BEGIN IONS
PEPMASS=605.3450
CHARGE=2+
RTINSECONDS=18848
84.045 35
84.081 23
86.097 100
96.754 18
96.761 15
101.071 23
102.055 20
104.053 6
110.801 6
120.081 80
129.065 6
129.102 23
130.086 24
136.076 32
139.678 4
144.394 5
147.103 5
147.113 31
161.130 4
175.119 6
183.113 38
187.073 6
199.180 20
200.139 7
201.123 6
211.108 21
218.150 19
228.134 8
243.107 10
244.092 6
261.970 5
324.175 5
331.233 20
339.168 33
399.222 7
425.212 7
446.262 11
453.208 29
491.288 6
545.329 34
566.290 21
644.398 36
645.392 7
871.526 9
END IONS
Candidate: [Gln->pyro-Glu]-QVQNLVVDLAK 0.99
Mods: cyclisation to pyroglutamate on the N-terminus
Calculated mass: 1208.6765 Da
Protein match: Alpha-2-macroglobulin domain-containing protein (TRIADDRAFT_63880, B3RVT6)
Residues: 846-856
Precursor neutral mass: 1208.675 Da
Stretches of unproven order: Q1-V2
Annotation:
86.097 immonium L/I
183.113 a2
644.398 y6
84.045 a1
545.329 y5
339.168 b3
147.113 y1
453.208 b4
130.086 y1-NH3
129.102 y1-H2O
84.081 immonium K-NH3
101.071 immonium Q
566.290 b5
211.108 b2
331.233 y3
218.150 y2
446.262 y4
243.107 int. QN
871.526 y8
228.134 int. VQ
425.212 a4
399.222 int. VDLA
200.139 y2-H2O
491.288 y9-H2O^2
201.123 y2-NH3

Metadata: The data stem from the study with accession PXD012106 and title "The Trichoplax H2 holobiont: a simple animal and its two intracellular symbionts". Source species: Trichoplax sp. H2. Experimental condition: material: whole animals. The proteins underwent trypsin digestion. Acquired on Q Exactive with HCD.